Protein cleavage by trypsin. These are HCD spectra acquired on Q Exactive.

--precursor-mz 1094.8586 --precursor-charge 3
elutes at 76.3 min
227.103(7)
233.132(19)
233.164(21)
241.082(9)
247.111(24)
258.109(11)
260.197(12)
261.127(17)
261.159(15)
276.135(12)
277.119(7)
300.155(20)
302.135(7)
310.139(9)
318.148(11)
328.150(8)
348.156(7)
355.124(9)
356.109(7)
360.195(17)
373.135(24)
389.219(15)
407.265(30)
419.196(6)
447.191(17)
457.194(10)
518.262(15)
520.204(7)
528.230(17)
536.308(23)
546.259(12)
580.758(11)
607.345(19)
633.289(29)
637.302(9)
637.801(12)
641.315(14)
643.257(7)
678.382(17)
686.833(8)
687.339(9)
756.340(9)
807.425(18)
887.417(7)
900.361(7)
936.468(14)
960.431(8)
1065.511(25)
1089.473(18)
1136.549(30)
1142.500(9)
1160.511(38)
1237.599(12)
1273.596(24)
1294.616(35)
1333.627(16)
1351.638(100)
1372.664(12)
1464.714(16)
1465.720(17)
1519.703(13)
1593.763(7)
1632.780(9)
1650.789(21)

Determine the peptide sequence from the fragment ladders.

Since the precursor at m/z 1094.8586 has charge 3+, its neutral mass is 3281.554 Da.

The y series goes from the C-terminus, and its starting value is water plus a proton (19.018):
y2 260.197: +241.179 = tentatively K + L/I, order unknown
y3 407.265: +147.068 = F
y4 536.308: +129.043 = E
y5 607.345: +71.037 = A
y6 678.382: +71.037 = A
y7 807.425: +129.043 = E
y8 936.468: +129.043 = E
y9 1065.511: +129.043 = E
y10 1136.549: +71.038 = A
y11 1237.599: +101.050 = T
y12 1294.616: +57.017 = G
y13 1351.638: +57.022 = G
y14 1464.714: +113.076 = L/I
y15 1593.763: +129.049 = E
y16 1650.789: +57.026 = G
Intact peptide (MH+) less the final y ion: 1631.77 = residues not identified by this step

b series, reading in from the N-terminus, initial value a proton (1.007):
b2 261.159: +260.152 = tentatively F + L/I, order unknown
b3 389.219: +128.060 = Q
b4 518.262: +129.043 = E
b5 633.289: +115.027 = D
b? 960.431: +327.142 = residues not identified by this step
b? 1089.473: +129.042 = E
b? 1160.511: +71.038 = A
b? 1273.596: +113.085 = L/I
b? 1372.664: +99.068 = V
b? 1519.703: +147.039 = M(+15.99)
b? 1632.780: +113.077 = L/I

Sequence with mass gaps: {260.152}QED{327.142}EALVM(ox)LGELGGTAEEEAAEF{241.179}. Each L may be isoleucine.

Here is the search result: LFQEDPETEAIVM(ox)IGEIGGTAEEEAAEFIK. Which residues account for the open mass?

260.152: LF, 260.152 by calculation
327.142: PET, 327.143 by calculation
241.179: IK, 241.179 by calculation
Whole peptide: calculated 3281.554 Da, measured 3281.554.

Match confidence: 99%
What each peak is: 1351.638 (y13); 1160.511 (b10); 1294.616 (y12); 1136.549 (y10); 407.265 (y3); 633.289 (b5); 1065.511 (y9); 373.135 (QED internal); 1273.596 (b11); 247.111 (VM(ox) internal); 536.308 (y4); 233.164 (a2); 1650.789 (y16); 300.155 (IGE internal); 233.132 (M(ox)I-CO internal); 607.345 (y5); 807.425 (y7); 1089.473 (b9); 678.382 (y6); 1465.720 (y14 isotope); 447.191 (M(ox)IGE internal); 261.127 (M(ox)I internal); 360.195 (IVM(ox) internal); 528.230 (PETEA internal); 1464.714 (y14); 1333.627 (y13-H2O); 261.159 (b2); 389.219 (b3); 518.262 (b4); 641.315 (PETEAI internal); 936.468 (y8); 1519.703 (b13); 1372.664 (b12); 1237.599 (y11); 260.197 (y2); 276.135 (FQ internal); 318.148 (M(ox)IG internal); 258.109 (QE internal); 457.194 (PETE internal); 310.139 (PET-H2O internal); 355.124 (QED-H2O internal); 1142.500 (b10-H2O); 1632.780 (b14); 328.150 (PET internal); 960.431 (b8); 1593.763 (y15); 520.204 (FQED internal); 348.156 (AEF internal); 302.135 (TEA internal); 277.119 (EF internal); 227.103 (PE internal); 419.196 (AAEF internal)